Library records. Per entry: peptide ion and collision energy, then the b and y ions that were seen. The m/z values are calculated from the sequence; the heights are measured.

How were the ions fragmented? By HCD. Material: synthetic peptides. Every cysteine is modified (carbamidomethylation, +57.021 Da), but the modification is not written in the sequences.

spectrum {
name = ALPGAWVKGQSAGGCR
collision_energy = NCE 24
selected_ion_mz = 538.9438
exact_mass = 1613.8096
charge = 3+
185.128 ... 191 [b2]
449.193 ... 95 [y4]
510.256 ... 143 [y10²⁺]
603.296 ... 191 [y11²⁺]
607.262 ... 48 [y6]
638.814 ... 143 [y12²⁺]
667.325 ... 333 [y13²⁺]
715.852 ... 1000 [y14²⁺]
792.342 ... 48 [y8]
}

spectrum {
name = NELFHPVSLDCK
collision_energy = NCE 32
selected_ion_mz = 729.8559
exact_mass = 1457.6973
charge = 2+
147.113 ... 140 [y1]
244.093 ... 530 [b2]
307.143 ... 630 [y2]
357.177 ... 530 [b3]
409.707 ... 20 [y7²⁺]
422.170 ... 130 [y3]
478.237 ... 110 [y8²⁺]
504.245 ... 120 [b4]
535.254 ... 50 [y4]
551.771 ... 30 [y9²⁺]
608.313 ... 100 [y10²⁺]
622.286 ... 220 [y5]
641.304 ... 300 [b5]
672.834 ... 30 [y11²⁺]
721.355 ... 150 [y6]
738.357 ... 20 [b6]
818.408 ... 1000 [y7]
837.425 ... 60 [b7]
924.457 ... 30 [b8]
955.467 ... 250 [y8]
1037.542 ... 10 [b9]
1102.535 ... 180 [y9]
1152.568 ... 220 [b10]
1215.619 ... 70 [y10]
1312.599 ... 30 [b11]
}

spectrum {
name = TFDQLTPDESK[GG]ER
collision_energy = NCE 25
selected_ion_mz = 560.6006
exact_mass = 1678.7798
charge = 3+
175.119 ... 40 [y1]
249.123 ... 200 [b2]
304.162 ... 50 [y2]
317.169 ... 30 [y4²⁺]
364.150 ... 70 [b3]
487.731 ... 1000 [y7²⁺]
492.209 ... 110 [b4]
538.254 ... 290 [y8²⁺]
546.299 ... 70 [y3]
594.796 ... 50 [y9²⁺]
605.293 ... 190 [b5]
633.331 ... 150 [y4]
658.826 ... 40 [y10²⁺]
706.341 ... 80 [b6]
716.339 ... 220 [y11²⁺]
762.374 ... 120 [y5]
789.873 ... 40 [y12²⁺]
877.401 ... 140 [y6]
974.454 ... 850 [y7]
1075.501 ... 140 [y8]
1188.585 ... 50 [y9]
}